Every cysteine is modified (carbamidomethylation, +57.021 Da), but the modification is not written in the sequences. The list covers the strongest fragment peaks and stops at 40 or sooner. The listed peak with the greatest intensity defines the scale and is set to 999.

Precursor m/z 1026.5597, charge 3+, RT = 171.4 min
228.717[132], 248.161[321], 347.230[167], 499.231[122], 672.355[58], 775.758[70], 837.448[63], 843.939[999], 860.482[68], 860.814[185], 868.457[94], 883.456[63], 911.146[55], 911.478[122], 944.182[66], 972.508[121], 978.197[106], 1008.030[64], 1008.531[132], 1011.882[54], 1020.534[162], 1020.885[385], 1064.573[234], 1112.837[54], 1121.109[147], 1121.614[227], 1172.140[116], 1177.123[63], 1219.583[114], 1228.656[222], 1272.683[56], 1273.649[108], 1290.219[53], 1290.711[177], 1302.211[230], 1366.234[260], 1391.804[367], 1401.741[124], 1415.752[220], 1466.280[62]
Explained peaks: 248.161 -> y2 +TK, 347.230 -> y3 +V, 837.448 -> y7, 1391.804 -> y13, 1290.219 -> y23++, 499.231 -> b4, 1401.741 -> b11, 843.939 -> b14++ +AVD, 972.508 -> b17++ +SGI, 1008.030 -> b18++ +A, 1064.573 -> b19++ +L, 1121.109 -> b20++ +L, 1228.656 -> b22++ +TN, 1366.234 -> b24++ +FQ, 1415.752 -> b25++ +V, 1466.280 -> b26++ +T, 1020.885 -> precursor-NH3+++, 1008.531 -> b18++ isotope, 1121.614 -> b20++ isotope
ID: FVHDNYVIRRTAVDSGIALLTNFQVTK (prob. 90%)
Mods: none; Mass error: +3.7 ppm; Matched intensity: 67%; Bond coverage: 11 of 26; Source protein: Carbamoyl-phosphate synthase [ammonia], mitochondrial (Cps1, Q8C196); Location: 1445-1471; Protein's organism: Mus musculus; Measured neutral mass: 3076.657 Da

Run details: The specimen is from Mus musculus. Conditions of this sample: material: primary hepatocytes; genotype: liver-specific Cluh knockout. Protease used: trypsin. The instrument in this experiment was Q Exactive; ions were fragmented by HCD.